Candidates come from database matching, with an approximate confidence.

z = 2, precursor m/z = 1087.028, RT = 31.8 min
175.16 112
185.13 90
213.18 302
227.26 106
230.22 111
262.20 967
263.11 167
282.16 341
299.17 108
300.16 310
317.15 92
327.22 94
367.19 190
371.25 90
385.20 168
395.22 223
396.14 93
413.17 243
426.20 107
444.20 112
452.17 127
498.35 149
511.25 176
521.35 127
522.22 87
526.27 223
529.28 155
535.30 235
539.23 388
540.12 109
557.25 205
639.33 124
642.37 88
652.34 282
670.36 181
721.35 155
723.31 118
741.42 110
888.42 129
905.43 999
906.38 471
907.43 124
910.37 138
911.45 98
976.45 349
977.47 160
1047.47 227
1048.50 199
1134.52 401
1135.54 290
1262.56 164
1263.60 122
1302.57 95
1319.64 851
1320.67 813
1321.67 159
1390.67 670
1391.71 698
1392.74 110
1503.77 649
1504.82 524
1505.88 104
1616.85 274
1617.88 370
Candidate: GSPDSIILAGQSAAPSWGTDSR
Reliability: secure
Mods: none
Formula: C92H145N27O34
Matched intensity: 68%
Backbone bonds with an ion: 14 of 21
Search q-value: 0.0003
Measured neutral mass: 2172.041 Da
Peak labels:
- y1, 175.16
- y2, 262.20
- b5-H2O, 426.20
- b5, 444.20
- a6, 529.28
- y5, 535.30
- b6-H2O, 539.23
- b6-H2O M+1, 540.12
- b6, 557.25
- a7, 642.37
- b7-H2O, 652.34
- b7, 670.36
- y6, 721.35
- y8-NH3, 888.42
- y8, 905.43
- y8 M+1, 906.38
- y9, 976.45
- y9 M+1, 977.47
- y10, 1047.47
- y11, 1134.52
- y11 M+1, 1135.54
- y12, 1262.56
- y12 M+1, 1263.60
- y13-NH3, 1302.57
- y13, 1319.64
- y13 M+1, 1320.67
- y14, 1390.67
- y14 M+1, 1391.71
- y15, 1503.77
- y15 M+1, 1504.82
- y16, 1616.85

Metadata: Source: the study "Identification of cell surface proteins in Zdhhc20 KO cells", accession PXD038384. The sample was taken from Mus musculus. Conditions of this sample: material: pancreatic cancer cells; genotype: wild type (parental); extract: cell surface biotinylation enrichment. Proteins were proteolysed with trypsin. Recorded with HCD fragmentation (instrument: Orbitrap Fusion Lumos). The fragment scans are low resolution (about ±0.5 m/z).